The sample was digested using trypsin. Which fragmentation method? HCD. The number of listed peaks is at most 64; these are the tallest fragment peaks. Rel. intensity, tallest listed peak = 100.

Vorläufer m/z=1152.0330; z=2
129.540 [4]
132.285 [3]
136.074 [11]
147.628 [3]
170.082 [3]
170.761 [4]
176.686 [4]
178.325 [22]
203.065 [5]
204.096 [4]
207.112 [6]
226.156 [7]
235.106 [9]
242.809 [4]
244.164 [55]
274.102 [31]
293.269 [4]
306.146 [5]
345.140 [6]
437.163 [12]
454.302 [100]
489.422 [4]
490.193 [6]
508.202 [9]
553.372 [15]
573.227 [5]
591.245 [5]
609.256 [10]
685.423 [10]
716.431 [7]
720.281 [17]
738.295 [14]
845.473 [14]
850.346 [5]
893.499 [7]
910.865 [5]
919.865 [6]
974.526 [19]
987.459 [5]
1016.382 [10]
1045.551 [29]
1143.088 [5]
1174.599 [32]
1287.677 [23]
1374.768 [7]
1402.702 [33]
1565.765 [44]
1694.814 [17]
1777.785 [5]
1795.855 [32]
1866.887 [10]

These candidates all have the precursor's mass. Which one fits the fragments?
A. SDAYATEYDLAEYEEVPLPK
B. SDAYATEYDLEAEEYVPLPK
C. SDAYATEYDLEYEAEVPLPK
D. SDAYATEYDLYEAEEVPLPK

Pick B, SDAYATEYDLEAEEYVPLPK.

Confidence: near certain
Peak assignments:
136.074	imm Y
203.065	b_2
207.112	internal-AY-CO
226.156	y_2-H2O
235.106	internal-AY
244.164	y_2
274.102	b_3
306.146	internal-AYA
437.163	b_4
454.302	y_4
490.193	b_5-H2O
508.202	b_5
553.372	y_5
591.245	b_6-H2O
609.256	b_6
716.431	y_6
720.281	b_7-H2O
738.295	b_7
845.473	y_7
974.526	y_8
1016.382	b_9
1045.551	y_9
1174.599	y_10
1287.677	y_11
1402.702	y_12
1565.765	y_13
1694.814	y_14
1795.855	y_15
1866.887	y_16